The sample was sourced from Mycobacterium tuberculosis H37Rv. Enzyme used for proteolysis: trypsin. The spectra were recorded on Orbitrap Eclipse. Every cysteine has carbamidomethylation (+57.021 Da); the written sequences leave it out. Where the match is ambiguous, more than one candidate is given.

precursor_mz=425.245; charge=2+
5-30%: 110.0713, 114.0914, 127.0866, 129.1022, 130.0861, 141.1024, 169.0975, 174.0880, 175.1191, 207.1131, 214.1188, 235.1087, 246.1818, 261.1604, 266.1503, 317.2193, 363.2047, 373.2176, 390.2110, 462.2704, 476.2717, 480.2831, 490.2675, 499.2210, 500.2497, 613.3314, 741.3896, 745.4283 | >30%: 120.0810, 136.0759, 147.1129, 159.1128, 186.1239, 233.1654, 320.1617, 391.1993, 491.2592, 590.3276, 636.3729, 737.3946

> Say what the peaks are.
147.1129 (y1), 246.1818 (y2), 317.2193 (y3), 480.2831 (y4), 636.3729 (y6), 214.1188 (b2), 129.1022 (y1-H2O), 130.0861 (y1-NH3), 462.2704 (y4-H2O), 186.1239 (a2), 320.1617 (int(GVY)), 391.1993 (int(GVYA)), 136.0759 (immonium Y)

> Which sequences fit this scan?
NVGVYAVK (0.99)
Likely also present: IFVTAGSR/2 at m/z 425.74, with 175.1191 (y1), 261.1604 (b2), 390.2110 (y4), 491.2592 (y5), 590.3276 (y6), 737.3946 (y7)